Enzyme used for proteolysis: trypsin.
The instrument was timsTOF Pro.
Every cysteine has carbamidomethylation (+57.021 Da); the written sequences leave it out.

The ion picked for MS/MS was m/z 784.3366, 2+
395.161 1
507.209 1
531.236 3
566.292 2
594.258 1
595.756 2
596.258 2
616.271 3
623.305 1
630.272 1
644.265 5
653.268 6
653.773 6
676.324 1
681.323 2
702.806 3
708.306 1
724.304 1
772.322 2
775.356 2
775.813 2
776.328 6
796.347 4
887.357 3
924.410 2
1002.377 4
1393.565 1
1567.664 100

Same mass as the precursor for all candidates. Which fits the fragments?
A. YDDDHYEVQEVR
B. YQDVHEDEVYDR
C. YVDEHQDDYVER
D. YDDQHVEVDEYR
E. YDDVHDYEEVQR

C; YVDEHQDDYVER. Matches among the b and y ions: 2 for A, 6 for B, 14 for C, 4 for D and 2 for E.

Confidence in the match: almost certain, 99%
Explained peaks:
ion	m/z
b4	507.209
y8^2+	531.236
y4	566.292
y9^2+	595.756
y9^2+ isotope	596.258
a5	616.271
b5	644.265
y10^2+	653.268
y10^2+ isotope	653.773
y5	681.323
y11^2+	702.806
b6	772.322
precursor-NH3^2+	775.813
y6	796.347
b7	887.357
y7	924.410
b8	1002.377
b11	1393.565
precursor	1567.664